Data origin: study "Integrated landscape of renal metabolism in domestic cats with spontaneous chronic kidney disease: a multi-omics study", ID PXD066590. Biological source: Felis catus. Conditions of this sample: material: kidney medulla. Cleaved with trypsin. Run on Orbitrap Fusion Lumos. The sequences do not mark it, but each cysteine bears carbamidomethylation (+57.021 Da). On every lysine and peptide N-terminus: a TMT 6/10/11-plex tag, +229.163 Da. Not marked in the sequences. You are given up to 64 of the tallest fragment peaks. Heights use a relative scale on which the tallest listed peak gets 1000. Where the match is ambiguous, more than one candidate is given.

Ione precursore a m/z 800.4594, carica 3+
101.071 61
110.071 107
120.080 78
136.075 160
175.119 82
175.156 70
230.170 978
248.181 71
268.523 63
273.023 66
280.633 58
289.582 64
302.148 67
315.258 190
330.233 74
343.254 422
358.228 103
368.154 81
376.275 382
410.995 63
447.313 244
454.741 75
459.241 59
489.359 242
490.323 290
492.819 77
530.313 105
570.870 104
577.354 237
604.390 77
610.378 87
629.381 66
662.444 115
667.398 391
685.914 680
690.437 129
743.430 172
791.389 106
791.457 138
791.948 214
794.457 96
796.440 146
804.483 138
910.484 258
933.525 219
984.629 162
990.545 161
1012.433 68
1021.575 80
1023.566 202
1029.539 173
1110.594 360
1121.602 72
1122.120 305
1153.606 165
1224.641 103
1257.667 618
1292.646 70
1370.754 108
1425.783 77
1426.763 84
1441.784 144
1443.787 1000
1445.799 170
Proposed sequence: QATVGDIN[Deamidated]TERPGLLDLK (99%)
Modifications: deamidation on N8; Calculated monoisotopic mass: 2398.3473 Da; Intensity explained: 32%; Bonds covered: 10 of 17; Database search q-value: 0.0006; Protein: Acyl-CoA-binding protein (REEP5, A0ABI7WN12); Residues: 124-141; Taxon: Felis catus
Identified fragments:
* 101.07 = imm Q
* 230.17 = whole tag
* 330.23 = a1
* 358.23 = b1
* 376.28 = y1
* 489.36 = y2
* 492.82 = y7++
* 530.31 = b3
* 570.87 = y8++
* 604.39 = y3
* 629.38 = b4
* 685.91 = y10++
* 743.43 = y11++
* 791.46 = y12-NH3++
* 794.46 = prec-H2O+++
* 984.63 = y7
* 1021.58 = y17++
* 1029.54 = b8